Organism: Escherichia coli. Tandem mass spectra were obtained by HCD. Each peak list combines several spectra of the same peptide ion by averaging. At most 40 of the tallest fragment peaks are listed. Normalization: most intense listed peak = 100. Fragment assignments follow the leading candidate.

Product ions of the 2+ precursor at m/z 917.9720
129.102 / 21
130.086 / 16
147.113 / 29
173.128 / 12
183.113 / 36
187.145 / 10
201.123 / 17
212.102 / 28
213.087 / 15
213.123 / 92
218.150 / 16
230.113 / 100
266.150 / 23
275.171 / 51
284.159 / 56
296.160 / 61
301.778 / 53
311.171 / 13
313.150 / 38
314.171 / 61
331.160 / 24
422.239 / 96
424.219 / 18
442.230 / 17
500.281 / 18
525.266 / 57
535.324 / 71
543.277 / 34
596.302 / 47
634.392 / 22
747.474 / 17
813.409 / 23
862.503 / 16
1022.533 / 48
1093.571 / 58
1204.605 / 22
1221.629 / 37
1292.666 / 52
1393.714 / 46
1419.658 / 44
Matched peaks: 129.10 = y(1)-H2O | 130.09 = y(1)-NH3 | 147.11 = y(1) | 201.12 = y(2)-NH3 | 212.10 = TQ-H2O internal | 213.12 = b(2) | 218.15 = y(2) | 230.11 = TQ internal | 275.17 = y(3) | 296.16 = b(3)-H2O | 313.15 = TQT-H2O internal | 314.17 = b(3) | 331.16 = TQT internal | 422.24 = y(4) | 424.22 = b(4)-H2O | 442.23 = b(4) | 525.27 = b(5)-H2O | 535.32 = y(5) | 543.28 = b(5) | 596.30 = b(6)-H2O | 634.39 = y(6) | 747.47 = y(7) | 813.41 = b(8) | 862.50 = y(8) | 1022.53 = y(9) | 1093.57 = y(10) | 1204.61 = y(11)-NH3 | 1221.63 = y(11) | 1292.67 = y(12) | 1393.71 = y(13)
Plausible peptides:
1) [Acetyl]-AVTQTAQAC[Carbamidomethyl]DLVIFGAK	secure
Chemical formula: C80H131N21O26S | Theoretical neutral mass: 1833.9295 Da | Share of listed intensity explained: 81% | Stretches of unproven order: A1-V2